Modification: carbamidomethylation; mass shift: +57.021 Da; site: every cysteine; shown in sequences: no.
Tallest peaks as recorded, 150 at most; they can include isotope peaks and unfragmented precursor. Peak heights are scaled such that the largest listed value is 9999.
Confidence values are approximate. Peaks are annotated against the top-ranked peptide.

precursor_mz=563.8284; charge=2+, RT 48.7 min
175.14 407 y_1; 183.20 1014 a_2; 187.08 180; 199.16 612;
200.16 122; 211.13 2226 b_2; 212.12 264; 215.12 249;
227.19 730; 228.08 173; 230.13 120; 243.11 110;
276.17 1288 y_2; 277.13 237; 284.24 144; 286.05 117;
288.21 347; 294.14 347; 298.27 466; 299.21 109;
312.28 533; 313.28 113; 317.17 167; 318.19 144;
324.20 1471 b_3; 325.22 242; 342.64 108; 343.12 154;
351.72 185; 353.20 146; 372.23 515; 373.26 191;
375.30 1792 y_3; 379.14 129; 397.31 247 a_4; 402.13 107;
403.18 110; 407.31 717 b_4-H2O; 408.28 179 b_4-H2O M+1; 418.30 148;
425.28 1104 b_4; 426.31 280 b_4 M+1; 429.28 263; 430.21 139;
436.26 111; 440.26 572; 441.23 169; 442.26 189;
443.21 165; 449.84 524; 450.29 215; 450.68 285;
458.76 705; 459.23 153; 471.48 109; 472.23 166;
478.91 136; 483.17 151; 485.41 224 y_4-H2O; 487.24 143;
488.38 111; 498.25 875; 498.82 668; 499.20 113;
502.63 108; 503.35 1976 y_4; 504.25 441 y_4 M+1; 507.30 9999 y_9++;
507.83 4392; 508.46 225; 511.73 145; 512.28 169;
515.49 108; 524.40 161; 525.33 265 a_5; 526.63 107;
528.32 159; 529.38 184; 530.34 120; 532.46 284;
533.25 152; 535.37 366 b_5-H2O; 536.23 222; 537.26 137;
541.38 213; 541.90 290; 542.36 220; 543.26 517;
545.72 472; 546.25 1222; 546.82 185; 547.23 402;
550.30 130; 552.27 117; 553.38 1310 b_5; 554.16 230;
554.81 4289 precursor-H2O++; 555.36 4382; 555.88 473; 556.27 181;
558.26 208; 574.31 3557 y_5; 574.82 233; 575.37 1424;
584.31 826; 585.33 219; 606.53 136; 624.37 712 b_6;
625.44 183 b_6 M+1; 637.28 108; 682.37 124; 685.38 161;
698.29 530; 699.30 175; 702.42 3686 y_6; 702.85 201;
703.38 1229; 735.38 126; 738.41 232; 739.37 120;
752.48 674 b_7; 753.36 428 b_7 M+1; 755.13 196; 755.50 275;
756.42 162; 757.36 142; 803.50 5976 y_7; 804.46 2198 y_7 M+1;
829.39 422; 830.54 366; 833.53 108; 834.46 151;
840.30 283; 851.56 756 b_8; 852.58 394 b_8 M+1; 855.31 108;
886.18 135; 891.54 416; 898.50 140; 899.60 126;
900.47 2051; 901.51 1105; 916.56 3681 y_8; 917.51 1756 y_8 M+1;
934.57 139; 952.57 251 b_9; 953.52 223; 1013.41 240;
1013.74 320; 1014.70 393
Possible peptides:
- LPLTQAQVTR [0.99]
Monoisotopic mass: 1125.6506 Da | Precursor error: -7.4 ppm | Explained intensity: 56% | Backbone bonds with an ion: 9 of 9 | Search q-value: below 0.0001 | Protein: Propionyl-CoA carboxylase alpha chain, mitochondrial (AB1Y20_020097, A0AB34JU76) | Residues: 329-338

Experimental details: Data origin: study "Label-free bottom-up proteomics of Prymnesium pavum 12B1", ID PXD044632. Biological source: Prymnesium parvum. The sample: strain: 12B1; material: lyophilized cell pellet; extract: tryptic peptides (urea/SDS lysate). The peptides come from proteins digested with trypsin. Acquisition: CID on Orbitrap Fusion. Fragment masses are of low resolution, good to about 0.5 m/z.